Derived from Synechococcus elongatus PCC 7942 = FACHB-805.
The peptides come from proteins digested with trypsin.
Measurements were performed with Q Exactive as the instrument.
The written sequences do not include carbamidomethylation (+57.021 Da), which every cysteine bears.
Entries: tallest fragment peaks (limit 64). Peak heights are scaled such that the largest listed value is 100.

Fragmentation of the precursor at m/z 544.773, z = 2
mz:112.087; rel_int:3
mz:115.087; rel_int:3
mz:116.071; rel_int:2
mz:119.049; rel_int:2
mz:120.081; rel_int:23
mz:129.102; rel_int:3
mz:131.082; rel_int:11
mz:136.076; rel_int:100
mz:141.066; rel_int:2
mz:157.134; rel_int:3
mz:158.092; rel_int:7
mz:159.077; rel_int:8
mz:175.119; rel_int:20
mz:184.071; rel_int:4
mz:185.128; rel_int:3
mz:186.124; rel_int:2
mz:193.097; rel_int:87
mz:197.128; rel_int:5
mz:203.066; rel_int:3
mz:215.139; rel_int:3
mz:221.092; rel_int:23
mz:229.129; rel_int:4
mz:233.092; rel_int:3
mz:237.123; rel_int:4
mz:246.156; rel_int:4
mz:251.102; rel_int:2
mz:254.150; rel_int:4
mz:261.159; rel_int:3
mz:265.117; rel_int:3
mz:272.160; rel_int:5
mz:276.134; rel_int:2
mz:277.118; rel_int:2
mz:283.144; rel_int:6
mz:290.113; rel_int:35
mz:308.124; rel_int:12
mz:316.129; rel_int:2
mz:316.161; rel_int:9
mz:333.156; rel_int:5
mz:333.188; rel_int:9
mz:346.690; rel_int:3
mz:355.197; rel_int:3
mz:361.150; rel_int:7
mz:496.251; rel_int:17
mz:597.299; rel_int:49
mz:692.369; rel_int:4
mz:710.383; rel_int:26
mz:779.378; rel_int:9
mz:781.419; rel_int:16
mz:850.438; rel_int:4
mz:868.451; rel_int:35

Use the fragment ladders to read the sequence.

The precursor m/z of 544.773 at charge 2+ translates to a neutral mass of 1087.531 Da.

y ions, from the C-terminus, starting at water plus a proton (19.018):
y1 175.119: +156.101 = R
y2 246.156: +71.037 = A
y3 333.188: +87.032 = S
y4 496.251: +163.063 = Y
y5 597.299: +101.048 = T
y6 710.383: +113.084 = L/I
y7 781.419: +71.036 = A
y8 868.451: +87.032 = S
From the final y ion to the whole peptide (MH+): 220.09 = a gap that fits G + Y (order open)

The b ions, taken from the N-terminus, build up from a proton (1.007):
b2 221.092: +220.085 = a gap that fits G + Y (order open)
b3 308.124: +87.032 = S

Result: [220.085]SALTYSAR, incomplete where a mass is shown. Any L could be I.

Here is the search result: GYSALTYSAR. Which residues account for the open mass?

220.085 = GY (calculated 220.085)
Its calculated mass is 1087.530 Da, and the precursor gives 1087.531.

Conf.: 99%
Fragment ions: y1 175.119, y2 246.156, y3 333.188, y4 496.251, y5 597.299, y6 710.383, y7 781.419, y8 868.451, b2 221.092, b3 308.124, y1-NH3 158.092, y2-NH3 229.129, y3-NH3 316.161, y6-H2O 692.369, y6-H2O²⁺ 346.690, y8-H2O 850.438, b3-H2O 290.113, b4-H2O 361.150, a2 193.097, int(SA-CO) 131.082, int(SA-H2O) 141.066, int(AL-CO) 157.134, int(SA) 159.077, int(AL) 185.128, int(LT-H2O) 197.128, int(LT) 215.139, int(YS-H2O) 233.092, int(TY-CO) 237.123, int(YS) 251.102, int(SAL-H2O) 254.150, int(TY) 265.117, int(SAL) 272.160, imm R-NH3 112.087, imm Y 136.076